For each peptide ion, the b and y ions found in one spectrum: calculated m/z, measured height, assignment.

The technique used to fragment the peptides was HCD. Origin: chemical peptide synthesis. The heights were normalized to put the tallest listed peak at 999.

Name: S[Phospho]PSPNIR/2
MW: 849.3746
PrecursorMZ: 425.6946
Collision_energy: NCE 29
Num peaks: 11
175.1190 140 y1
250.1530 200 y4++
265.0584 90 b2
288.2030 80 y2
293.6690 20 y5++
342.1954 80 y6++
352.0904 10 b3
402.2459 150 y3
499.2987 999 y4
586.3307 240 y5
683.3835 70 y6

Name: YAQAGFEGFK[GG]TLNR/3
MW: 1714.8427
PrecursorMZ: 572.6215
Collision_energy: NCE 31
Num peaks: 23
175.1190 150 y1
235.1077 569 b2
289.1619 280 y2
363.1663 290 b3
373.2194 220 y5++
402.2459 310 y3
434.2034 80 b4
446.7536 210 y6++
475.2643 130 y7++
503.2936 999 y4
539.7856 150 y8++
613.3198 190 y9++
641.8306 310 y10++
677.3491 519 y11++
741.3784 130 y12++
745.4315 629 y5
776.8970 220 y13++
892.4999 230 y6
949.5214 809 y7
1078.5640 310 y8
1225.6324 60 y9
1282.6538 130 y10
1353.6909 80 y11

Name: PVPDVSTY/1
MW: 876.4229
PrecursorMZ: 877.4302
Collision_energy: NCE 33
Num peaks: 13
182.0812 50 y1
197.1284 300 b2
283.1288 130 y2
294.1812 10 b3
370.1609 70 y3
409.2082 230 b4
469.2293 50 y4
508.2766 140 b5
584.2562 10 y5
595.3086 60 b6
681.3090 999 y6
696.3563 20 b7
780.3774 60 y7

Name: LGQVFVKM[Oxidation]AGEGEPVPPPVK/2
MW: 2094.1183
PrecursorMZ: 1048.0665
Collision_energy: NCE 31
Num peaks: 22
299.1714 130 b3
343.2340 80 y3
398.2398 50 b4
440.2867 190 y4
537.3395 899 y5
545.3082 70 b5
644.3766 70 b6
726.3818 10 y14++
733.4607 70 y7
772.4716 10 b7
849.4502 30 y16++
919.5070 70 b8
990.5441 30 b9
991.5244 30 y19++
1048.5674 999 y10
1105.5887 70 y11
1176.6259 80 y12
1323.6613 40 y13
1362.6722 30 b13
1451.7562 40 y14
1550.8247 10 y15
1558.7933 90 b15

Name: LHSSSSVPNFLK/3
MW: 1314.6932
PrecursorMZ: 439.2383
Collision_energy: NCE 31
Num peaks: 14
147.1128 110 y1
213.1108 20 b4++
251.1503 320 b2
260.1969 70 y2
309.6841 340 y5++
338.1823 90 b3
407.2653 150 y3
425.2143 50 b4
512.2463 40 b5
521.3082 150 y4
599.2784 290 b6
618.3610 999 y5
698.3468 10 b7
717.4294 10 y6

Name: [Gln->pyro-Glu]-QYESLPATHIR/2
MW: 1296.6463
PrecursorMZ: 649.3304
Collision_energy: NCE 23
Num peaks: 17
175.1190 30 y1
275.1026 60 b2
288.2030 20 y2
347.7034 140 y6++
404.1452 80 b3
404.2454 40 y7++
425.2619 40 y3
447.7614 50 y8++
491.1772 200 b4
512.2827 20 y9++
526.3096 30 y4
597.3467 40 y5
604.2613 30 b5
694.3995 999 y6
807.4835 40 y7
894.5156 30 y8
1123.5419 10 b10

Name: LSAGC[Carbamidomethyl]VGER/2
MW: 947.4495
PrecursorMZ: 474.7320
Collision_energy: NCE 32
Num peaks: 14
175.1190 110 y1
201.1234 280 b2
304.1616 20 y2
310.6447 60 y5++
329.1819 10 b4
339.1554 20 y6++
361.1830 240 y3
374.6740 30 y7++
418.1900 20 y8++
460.2514 210 y4
620.2820 150 y5
677.3035 659 y6
748.3406 999 y7
835.3727 879 y8

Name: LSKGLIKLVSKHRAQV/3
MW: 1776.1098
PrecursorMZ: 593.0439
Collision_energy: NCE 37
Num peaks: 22
118.0863 130 y1
201.1234 180 b2
305.6746 170 y5++
386.2398 130 b4
413.2381 120 y7++
473.2831 150 y4
499.3239 170 b5
519.3143 120 y9++
583.3618 260 y10++
610.3420 769 y5
612.4079 60 b6
639.9039 200 y11++
696.4459 130 y12++
724.9567 669 y13++
738.4370 250 y6
740.5029 80 b7
789.0041 270 y14++
825.4689 999 y7
832.5201 230 y15++
924.5374 599 y8
1037.6215 430 y9
1165.7164 190 y10

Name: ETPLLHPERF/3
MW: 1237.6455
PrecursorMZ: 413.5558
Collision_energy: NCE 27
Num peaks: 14
166.0863 40 y1
231.0975 60 b2
274.6450 260 y4++
322.1874 30 y2
343.1745 220 y5++
399.7165 180 y6++
451.2299 30 y3
456.2585 260 y7++
504.7849 999 y8++
548.2827 659 y4
555.3087 30 y9++
685.3416 250 y5
798.4257 150 y6
911.5098 40 y7

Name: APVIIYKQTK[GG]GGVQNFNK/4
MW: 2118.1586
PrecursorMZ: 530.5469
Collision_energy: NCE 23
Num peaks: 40
147.1128 100 y1
169.0972 340 b2
261.1557 130 y2
268.1656 250 b3
325.6665 120 y5++
375.2007 20 y6++
381.2496 140 b4
403.7114 30 y7++
408.2242 140 y3
438.5907 40 b11+++
445.5652 80 y11+++
488.2635 30 y12+++
490.6207 150 b13+++
494.3337 130 b5
507.8028 30 b9++
522.2671 679 y4
533.3069 130 b14+++
542.6180 100 y13+++
553.2911 100 y9++
571.3212 40 b15+++
580.3127 509 y14+++
603.8149 180 y10++
618.0074 629 y15+++
620.3440 40 b16+++
628.8717 30 b10++
650.3256 470 y5
651.0302 919 y16+++
657.3970 70 b6
667.8442 110 y11++
683.3811 999 y17+++
685.8932 60 b12++
731.8917 100 y12++
735.4274 120 b13++
749.3940 40 y6
799.4567 70 b14++
806.4155 40 y7
813.4233 370 y13++
863.4370 210 y8
869.9654 470 y14++
926.5074 180 y15++